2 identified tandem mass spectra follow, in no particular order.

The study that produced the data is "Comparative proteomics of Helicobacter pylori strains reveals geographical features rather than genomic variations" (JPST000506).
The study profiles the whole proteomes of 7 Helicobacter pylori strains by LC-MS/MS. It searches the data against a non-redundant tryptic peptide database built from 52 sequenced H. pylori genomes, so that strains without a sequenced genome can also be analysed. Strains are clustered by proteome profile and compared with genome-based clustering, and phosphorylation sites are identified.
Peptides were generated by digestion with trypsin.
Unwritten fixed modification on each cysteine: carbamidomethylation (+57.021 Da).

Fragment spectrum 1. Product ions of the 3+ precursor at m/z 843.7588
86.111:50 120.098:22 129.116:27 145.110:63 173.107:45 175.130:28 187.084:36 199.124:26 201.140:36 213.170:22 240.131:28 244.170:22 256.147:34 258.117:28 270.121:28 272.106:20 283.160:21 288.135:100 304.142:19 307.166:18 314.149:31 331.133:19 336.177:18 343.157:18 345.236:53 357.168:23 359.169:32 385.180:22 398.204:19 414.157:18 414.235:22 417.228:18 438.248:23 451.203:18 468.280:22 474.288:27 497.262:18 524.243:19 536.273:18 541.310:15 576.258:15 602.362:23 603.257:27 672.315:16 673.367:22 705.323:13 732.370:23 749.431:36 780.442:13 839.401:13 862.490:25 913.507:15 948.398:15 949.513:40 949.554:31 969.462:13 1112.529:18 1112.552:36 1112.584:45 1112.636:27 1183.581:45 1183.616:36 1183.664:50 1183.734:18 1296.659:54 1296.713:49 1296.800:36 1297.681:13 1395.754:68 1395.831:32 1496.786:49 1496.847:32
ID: TADAAGDGTTTATVLAYSIFKEGLR, 90%
Modifications: none; Mass error: -8.4 ppm; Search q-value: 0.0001; Precursor neutral mass: 2528.255 Da
Ions assigned: 129.116 imm(R) | 270.121 b3-H2O | 331.133 int GDGT | 345.236 y3 | 359.169 b4 | 474.288 y4 | 602.362 y5 | 749.431 y6 | 862.490 y7 | 949.554 y8 | 1112.552 b23-H2O++ | 1112.584 y22-H2O++ | 1112.636 y9 | 1183.664 y10 | 1296.713 y11 | 1395.831 y12 | 1496.847 y13

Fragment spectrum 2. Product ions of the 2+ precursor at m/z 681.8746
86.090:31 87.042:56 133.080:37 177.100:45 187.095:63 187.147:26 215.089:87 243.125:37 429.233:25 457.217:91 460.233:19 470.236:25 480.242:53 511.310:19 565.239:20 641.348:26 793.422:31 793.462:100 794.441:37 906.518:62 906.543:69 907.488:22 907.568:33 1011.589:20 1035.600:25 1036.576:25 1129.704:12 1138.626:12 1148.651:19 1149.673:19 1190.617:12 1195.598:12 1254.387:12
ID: DVLEIITVFSAR, 90%
Modifications: none; Mass error: -15.3 ppm; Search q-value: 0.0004; Precursor neutral mass: 1361.735 Da
Ions assigned: 429.233 a4 | 457.217 b4 | 480.242 y4 | 793.462 y7 | 906.543 y8 | 1035.600 y9 | 1148.651 y10 | 1149.673 y10 M+1